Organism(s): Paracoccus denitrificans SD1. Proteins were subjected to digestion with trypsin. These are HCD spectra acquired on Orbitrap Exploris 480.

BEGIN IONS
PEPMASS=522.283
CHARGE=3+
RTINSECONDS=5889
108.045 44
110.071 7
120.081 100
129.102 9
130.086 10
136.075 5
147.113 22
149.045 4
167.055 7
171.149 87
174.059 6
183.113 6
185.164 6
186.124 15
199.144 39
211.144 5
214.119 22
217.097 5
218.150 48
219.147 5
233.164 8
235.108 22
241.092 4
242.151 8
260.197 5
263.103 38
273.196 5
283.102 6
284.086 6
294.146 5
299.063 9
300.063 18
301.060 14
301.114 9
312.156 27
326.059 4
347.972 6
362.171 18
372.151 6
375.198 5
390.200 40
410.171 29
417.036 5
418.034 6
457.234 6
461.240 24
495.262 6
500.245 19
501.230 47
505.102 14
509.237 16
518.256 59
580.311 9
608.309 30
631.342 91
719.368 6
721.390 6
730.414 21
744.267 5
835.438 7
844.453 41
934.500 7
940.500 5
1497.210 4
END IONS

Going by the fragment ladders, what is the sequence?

Precursor (3+) at m/z 522.283: neutral mass 1563.827 Da.

For the y series, read from the C-terminus and start from water plus a proton (19.018):
y1 147.113: +128.095 = K
y2 218.150: +71.037 = A
y4 390.200: +172.050 = a gap that may be D + G (this step gives no order)
y5 518.256: +128.056 = Q
y6 631.342: +113.086 = L/I
y7 730.414: +99.072 = V
y8 844.453: +114.039 = N
Delta (MH+ - last y): 720.38 = an unread stretch

The b-ion series, read from the N-terminus, with a start of 1.007 (one proton):
b2 199.144: +198.137 = maybe V + V
b4 461.240: +262.096 = a gap that may be D + F, or M + M (this step gives no order)
b5 608.309: +147.069 = F
b6 721.390: +113.081 = L/I
b7 835.438: +114.048 = N
b8 934.500: +99.062 = V

Putting the steps together: {198.137}{262.096}FLNVLQ{172.050}AK. This is not a full sequence. Each L may be isoleucine.

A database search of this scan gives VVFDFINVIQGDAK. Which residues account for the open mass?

198.137: VV, 198.137 by calculation
262.096: FD, 262.095 by calculation
172.050: GD, 172.048 by calculation
Whole peptide: calculated 1563.830 Da, measured 1563.827.

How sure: 99%
Matched peaks: 120.081 = immonium F, 129.102 = y1-H2O, 130.086 = y1-NH3, 147.113 = y1, 171.149 = a2, 186.124 = NV-CO internal, 199.144 = b2, 214.119 = NV internal, 218.150 = y2, 235.108 = FD-CO internal, 242.151 = IQ internal, 263.103 = FD internal, 301.114 = QGD internal, 362.171 = VFD internal, 372.151 = QGDA internal, 390.200 = y4, 410.171 = FDF internal, 461.240 = b4, 500.245 = y5-H2O, 501.230 = y5-NH3, 509.237 = VFDF internal, 518.256 = y5, 580.311 = a5, 608.309 = b5, 631.342 = y6, 721.390 = b6, 730.414 = y7, 835.438 = b7, 844.453 = y8, 934.500 = b8, 940.500 = y9-NH3